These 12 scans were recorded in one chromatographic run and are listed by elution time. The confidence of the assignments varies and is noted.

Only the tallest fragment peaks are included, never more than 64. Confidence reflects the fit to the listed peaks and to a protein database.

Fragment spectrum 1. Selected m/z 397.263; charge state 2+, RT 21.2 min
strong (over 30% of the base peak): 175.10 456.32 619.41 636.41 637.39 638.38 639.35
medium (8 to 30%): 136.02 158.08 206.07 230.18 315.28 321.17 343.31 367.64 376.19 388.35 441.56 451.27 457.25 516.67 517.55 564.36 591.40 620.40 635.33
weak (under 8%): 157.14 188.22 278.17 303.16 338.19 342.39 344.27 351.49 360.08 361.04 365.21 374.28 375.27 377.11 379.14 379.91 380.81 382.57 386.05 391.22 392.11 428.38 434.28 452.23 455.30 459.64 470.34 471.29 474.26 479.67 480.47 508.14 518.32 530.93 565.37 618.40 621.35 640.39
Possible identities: none found
Neutral mass: 792.511 Da

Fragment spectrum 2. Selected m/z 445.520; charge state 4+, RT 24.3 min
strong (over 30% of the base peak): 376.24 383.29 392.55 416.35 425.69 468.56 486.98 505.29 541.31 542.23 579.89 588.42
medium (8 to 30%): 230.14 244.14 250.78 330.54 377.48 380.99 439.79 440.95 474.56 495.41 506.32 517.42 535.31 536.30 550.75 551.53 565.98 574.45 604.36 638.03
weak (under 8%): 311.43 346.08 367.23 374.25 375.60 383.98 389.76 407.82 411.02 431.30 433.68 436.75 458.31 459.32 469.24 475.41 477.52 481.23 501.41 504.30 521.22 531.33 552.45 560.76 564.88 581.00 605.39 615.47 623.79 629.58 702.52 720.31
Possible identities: no confident match
Neutral mass: 1778.051 Da

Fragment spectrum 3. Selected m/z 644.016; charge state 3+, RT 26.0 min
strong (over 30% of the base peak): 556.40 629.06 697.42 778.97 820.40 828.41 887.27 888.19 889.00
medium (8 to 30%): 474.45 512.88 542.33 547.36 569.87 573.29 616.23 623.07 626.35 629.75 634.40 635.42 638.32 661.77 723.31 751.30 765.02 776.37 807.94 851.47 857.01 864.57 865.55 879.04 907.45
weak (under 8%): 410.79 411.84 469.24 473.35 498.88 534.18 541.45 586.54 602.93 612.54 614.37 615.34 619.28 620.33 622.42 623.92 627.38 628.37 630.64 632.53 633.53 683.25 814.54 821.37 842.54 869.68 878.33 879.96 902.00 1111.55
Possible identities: not identified
Neutral mass: 1929.026 Da

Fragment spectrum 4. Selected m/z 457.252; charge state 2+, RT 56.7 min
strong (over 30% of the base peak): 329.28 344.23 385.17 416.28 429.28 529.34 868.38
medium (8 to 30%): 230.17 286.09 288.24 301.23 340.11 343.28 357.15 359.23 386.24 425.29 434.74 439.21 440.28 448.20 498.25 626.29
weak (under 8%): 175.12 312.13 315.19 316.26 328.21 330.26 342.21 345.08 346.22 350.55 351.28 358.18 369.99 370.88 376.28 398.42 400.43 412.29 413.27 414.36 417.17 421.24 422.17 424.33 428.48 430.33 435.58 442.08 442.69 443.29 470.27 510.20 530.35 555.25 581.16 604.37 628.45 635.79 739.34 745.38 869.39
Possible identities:
#1 [+42.0106]-MNGPALLR (confidence 40%)
#2 [+42.0106]-MNGPLALR (confidence 5%)
The order of two neighbouring residues is in doubt.
Neutral mass: 912.489 Da
Annotation under the best match: {"175.12": "y1+", "288.24": "y2+ or b2+", "328.21": "b3-NH3+", "425.29": "b4-NH3+", "442.08": "b4+", "448.20": "parent-H2O++", "626.29": "b6+ or y6+", "739.34": "b7+"}

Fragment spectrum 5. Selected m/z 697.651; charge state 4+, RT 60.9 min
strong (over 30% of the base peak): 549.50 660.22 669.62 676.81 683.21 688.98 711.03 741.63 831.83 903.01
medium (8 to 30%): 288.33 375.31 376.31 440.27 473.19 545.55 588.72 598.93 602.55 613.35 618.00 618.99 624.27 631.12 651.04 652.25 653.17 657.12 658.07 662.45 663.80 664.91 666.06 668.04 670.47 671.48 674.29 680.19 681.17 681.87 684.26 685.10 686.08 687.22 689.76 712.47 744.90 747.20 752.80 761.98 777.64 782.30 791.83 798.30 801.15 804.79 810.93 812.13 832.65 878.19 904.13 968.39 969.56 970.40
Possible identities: not identified
Neutral mass: 2786.575 Da

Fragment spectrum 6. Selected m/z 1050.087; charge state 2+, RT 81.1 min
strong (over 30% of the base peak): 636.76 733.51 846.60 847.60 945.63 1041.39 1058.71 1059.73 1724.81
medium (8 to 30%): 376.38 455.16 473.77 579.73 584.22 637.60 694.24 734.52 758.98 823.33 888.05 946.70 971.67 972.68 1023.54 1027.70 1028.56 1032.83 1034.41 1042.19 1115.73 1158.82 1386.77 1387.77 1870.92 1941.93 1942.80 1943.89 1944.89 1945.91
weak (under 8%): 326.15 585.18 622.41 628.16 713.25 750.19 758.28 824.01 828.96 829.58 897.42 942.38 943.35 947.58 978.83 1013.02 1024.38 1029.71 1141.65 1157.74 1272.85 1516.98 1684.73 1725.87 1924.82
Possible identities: no confident match
Neutral mass: 2098.159 Da

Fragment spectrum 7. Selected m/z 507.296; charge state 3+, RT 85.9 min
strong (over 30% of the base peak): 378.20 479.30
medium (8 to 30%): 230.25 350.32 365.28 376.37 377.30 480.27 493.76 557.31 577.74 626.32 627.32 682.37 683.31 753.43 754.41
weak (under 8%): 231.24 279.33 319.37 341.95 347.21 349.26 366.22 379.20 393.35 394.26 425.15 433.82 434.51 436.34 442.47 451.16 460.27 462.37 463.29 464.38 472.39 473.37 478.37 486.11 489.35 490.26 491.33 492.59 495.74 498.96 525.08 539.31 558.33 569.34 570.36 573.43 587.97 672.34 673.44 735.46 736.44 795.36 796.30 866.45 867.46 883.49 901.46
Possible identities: no peptide assigned
Neutral mass: 1518.866 Da

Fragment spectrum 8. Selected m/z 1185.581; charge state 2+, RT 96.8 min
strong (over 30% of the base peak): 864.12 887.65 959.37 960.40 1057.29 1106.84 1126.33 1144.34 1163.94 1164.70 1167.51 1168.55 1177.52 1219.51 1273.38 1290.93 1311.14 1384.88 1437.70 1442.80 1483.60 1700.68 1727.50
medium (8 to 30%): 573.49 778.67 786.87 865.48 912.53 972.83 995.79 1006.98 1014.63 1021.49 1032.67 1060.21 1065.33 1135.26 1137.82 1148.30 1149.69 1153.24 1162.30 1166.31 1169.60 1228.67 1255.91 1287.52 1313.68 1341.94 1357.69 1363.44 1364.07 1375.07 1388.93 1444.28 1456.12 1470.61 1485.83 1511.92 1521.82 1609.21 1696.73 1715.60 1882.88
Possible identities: none found
Neutral mass: 2369.147 Da

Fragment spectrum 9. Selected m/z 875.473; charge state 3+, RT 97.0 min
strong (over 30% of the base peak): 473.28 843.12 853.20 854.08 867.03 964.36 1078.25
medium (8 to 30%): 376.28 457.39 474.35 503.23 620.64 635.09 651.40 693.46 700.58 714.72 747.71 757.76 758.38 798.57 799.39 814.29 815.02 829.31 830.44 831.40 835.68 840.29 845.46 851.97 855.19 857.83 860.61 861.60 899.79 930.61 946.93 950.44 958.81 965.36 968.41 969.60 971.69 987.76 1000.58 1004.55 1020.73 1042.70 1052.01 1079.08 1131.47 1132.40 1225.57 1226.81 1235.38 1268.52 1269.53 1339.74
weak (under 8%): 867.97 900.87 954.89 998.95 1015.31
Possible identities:
#1 [+229.1629]-GTDVITLLNTVHYDSDQFK[+229.1629] (confidence 80%)
Neutral mass: 2623.397 Da
Annotation: {"376.28": "y1+", "503.23": "b3+", "651.40": "y3+", "747.71": "b12++", "829.31": "b13++", "853.20": "y5+", "950.44": "y6-H2O+", "968.41": "y6+", "969.60": "y6+ iso1", "987.76": "b16++", "1042.70": "b8+ or b17-H2O++", "1131.47": "y7+", "1132.40": "y7+ iso1", "1268.52": "y8+"}

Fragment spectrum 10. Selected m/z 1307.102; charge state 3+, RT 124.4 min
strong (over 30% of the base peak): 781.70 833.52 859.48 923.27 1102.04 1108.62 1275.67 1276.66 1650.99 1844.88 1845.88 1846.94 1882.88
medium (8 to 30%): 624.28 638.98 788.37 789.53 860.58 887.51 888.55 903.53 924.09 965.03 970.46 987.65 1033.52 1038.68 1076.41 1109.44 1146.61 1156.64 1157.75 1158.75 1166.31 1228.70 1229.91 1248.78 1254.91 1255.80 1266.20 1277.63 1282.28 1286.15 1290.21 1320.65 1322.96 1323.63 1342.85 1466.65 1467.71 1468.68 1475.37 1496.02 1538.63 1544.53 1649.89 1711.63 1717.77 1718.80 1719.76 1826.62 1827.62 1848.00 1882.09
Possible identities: unassigned
Neutral mass: 3918.284 Da

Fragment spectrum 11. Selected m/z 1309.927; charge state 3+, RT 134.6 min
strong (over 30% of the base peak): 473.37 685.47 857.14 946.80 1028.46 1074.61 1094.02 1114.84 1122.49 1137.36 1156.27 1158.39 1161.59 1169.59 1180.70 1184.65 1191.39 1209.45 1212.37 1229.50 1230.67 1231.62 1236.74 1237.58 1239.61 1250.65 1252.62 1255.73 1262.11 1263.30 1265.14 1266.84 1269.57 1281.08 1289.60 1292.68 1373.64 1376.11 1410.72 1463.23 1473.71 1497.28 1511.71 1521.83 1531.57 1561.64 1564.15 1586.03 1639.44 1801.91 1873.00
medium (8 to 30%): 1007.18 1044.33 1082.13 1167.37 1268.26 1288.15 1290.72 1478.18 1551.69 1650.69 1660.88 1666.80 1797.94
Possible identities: not identified
Neutral mass: 3926.759 Da

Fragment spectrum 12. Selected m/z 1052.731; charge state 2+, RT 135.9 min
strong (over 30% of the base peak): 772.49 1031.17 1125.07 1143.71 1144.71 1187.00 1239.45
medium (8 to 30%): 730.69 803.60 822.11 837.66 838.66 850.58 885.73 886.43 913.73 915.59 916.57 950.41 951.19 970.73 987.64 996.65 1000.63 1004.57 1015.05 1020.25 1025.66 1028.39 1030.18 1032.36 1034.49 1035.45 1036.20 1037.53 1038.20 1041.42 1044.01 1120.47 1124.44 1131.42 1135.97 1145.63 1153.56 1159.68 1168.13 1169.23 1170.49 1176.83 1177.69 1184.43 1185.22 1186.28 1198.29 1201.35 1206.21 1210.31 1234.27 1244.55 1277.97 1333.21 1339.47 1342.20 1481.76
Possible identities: unknown
Neutral mass: 2103.447 Da

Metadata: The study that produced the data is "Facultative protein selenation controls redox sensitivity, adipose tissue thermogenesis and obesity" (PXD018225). Taxon: Mus musculus. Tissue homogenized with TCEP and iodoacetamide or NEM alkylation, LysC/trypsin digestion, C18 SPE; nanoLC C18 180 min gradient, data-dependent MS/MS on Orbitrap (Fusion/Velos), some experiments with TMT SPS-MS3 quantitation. Proteolysis was carried out with trypsin. Instrument and fragmentation method: LTQ Orbitrap Velos, CID. MS2 resolution: low (0.5 m/z tolerance).